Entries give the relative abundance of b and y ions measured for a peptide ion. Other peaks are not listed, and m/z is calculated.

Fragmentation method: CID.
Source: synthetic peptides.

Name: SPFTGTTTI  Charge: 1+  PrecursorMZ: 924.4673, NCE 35
332.16 ... 130 b3; 334.20 ... 33 y3; 433.21 ... 384 b4; 435.24 ... 26 y4; 490.23 ... 403 b5; 492.27 ... 51 y5; 591.28 ... 830 b6; 593.31 ... 1000 y6
692.33 ... 606 b7; 740.38 ... 762 y7; 793.37 ... 845 b8; 837.44 ... 140 y8

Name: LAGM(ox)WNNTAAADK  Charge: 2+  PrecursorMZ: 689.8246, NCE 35
242.15 ... 82 b3; 262.14 ... 303 y2; 333.18 ... 335 y3; 389.19 ... 214 b4; 402.70 ... 7 y8++; 404.21 ... 403 y4; 475.25 ... 264 y5; 495.74 ... 96 y9++
569.25 ... 114 y10++; 575.26 ... 258 b5; 576.30 ... 306 y6; 597.76 ... 872 y11++; 633.28 ... 498 y12++; 803.35 ... 59 b7; 804.38 ... 589 y8; 904.40 ... 55 b8
975.44 ... 110 b9; 990.46 ... 1000 y9; 1046.47 ... 132 b10; 1117.51 ... 171 b11; 1137.50 ... 33 y10; 1194.52 ... 246 y11; 1232.54 ... 141 b12; 1265.56 ... 23 y12

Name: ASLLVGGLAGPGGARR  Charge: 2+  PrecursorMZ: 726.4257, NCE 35
272.16 ... 183 b3; 331.22 ... 42 y2; 371.21 ... 100 y8++; 385.24 ... 292 b4; 402.26 ... 17 y3; 427.75 ... 75 y9++; 456.26 ... 269 y10++; 459.28 ... 61 y4
484.31 ... 288 b5; 484.77 ... 288 y11++; 516.30 ... 48 y5; 534.31 ... 302 y12++; 541.33 ... 60 b6; 590.85 ... 343 y13++; 598.36 ... 119 b7; 613.35 ... 308 y6
639.37 ... 55 b15++; 647.39 ... 389 y14++; 670.37 ... 385 y7; 690.91 ... 209 y15++; 711.44 ... 327 b8; 741.41 ... 158 y8; 782.48 ... 83 b9; 839.50 ... 127 b10
854.50 ... 69 y9; 911.52 ... 205 y10; 936.55 ... 25 b11; 968.54 ... 478 y11; 993.57 ... 42 b12; 1050.59 ... 1000 b13; 1067.61 ... 229 y12; 1121.63 ... 28 b14
1180.69 ... 56 y13; 1277.73 ... 690 b15

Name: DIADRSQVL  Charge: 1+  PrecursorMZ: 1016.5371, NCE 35
300.16 ... 1 b3; 359.23 ... 3 y3; 415.18 ... 9 b4; 571.28 ... 46 b5; 602.36 ... 448 y5; 658.32 ... 29 b6; 717.39 ... 17 y6; 786.37 ... 50 b7
788.43 ... 70 y7; 885.44 ... 141 b8; 901.51 ... 1000 y8

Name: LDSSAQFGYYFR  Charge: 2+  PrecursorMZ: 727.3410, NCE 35
229.12 ... 54 b2; 316.15 ... 30 b3; 322.19 ... 157 y2; 403.18 ... 25 b4; 474.22 ... 121 b5; 485.25 ... 523 y3; 490.73 ... 18 y7++; 526.25 ... 48 y8++
602.28 ... 215 b6; 613.29 ... 275 y10++; 648.31 ... 194 y4; 670.80 ... 105 y11++; 705.34 ... 1000 y5; 749.35 ... 190 b7; 806.37 ... 69 b8; 852.40 ... 998 y6
969.43 ... 188 b9; 980.46 ... 676 y7; 1051.50 ... 358 y8; 1132.49 ... 87 b10; 1138.53 ... 126 y9; 1225.56 ... 174 y10; 1279.56 ... 64 b11; 1340.59 ... 12 y11

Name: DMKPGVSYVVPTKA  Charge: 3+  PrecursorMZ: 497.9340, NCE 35
160.10 ... 1 y3++; 188.09 ... 8 b3++; 208.63 ... 26 y4++; 218.15 ... 17 y2; 247.07 ... 12 b2; 258.16 ... 57 y5++; 265.13 ... 7 b5++; 307.70 ... 25 y6++
319.20 ... 7 y3; 358.18 ... 38 b7++; 375.17 ... 105 b3; 389.23 ... 99 y7++; 416.25 ... 508 y4; 432.74 ... 54 y8++; 439.71 ... 1000 b8++; 472.22 ... 40 b4
482.28 ... 41 y9++; 489.24 ... 646 b9++; 515.32 ... 207 y5; 538.78 ... 267 b10++; 559.32 ... 25 y11++; 587.30 ... 52 b11++; 614.39 ... 113 y6; 623.36 ... 126 y12++
628.31 ... 44 b6; 701.87 ... 230 b13++; 715.34 ... 34 b7; 777.45 ... 80 y7; 864.48 ... 10 y8; 878.41 ... 64 b8; 977.48 ... 45 b9; 1020.57 ... 1 y10
1076.54 ... 16 b10

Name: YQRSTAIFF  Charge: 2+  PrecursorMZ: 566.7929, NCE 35
166.09 ... 52 y1; 268.13 ... 4 b4++; 292.13 ... 26 b2; 313.15 ... 652 y2; 354.18 ... 3 b6++; 410.72 ... 47 b7++; 421.23 ... 5 y7++; 426.24 ... 43 y3
448.23 ... 44 b3; 484.25 ... 461 b8++; 497.28 ... 16 y4; 535.26 ... 42 b4; 598.32 ... 25 y5; 636.31 ... 31 b5; 685.36 ... 16 y6; 707.35 ... 94 b6
820.43 ... 1000 b7; 841.46 ... 59 y7; 967.50 ... 150 b8; 969.52 ... 6 y8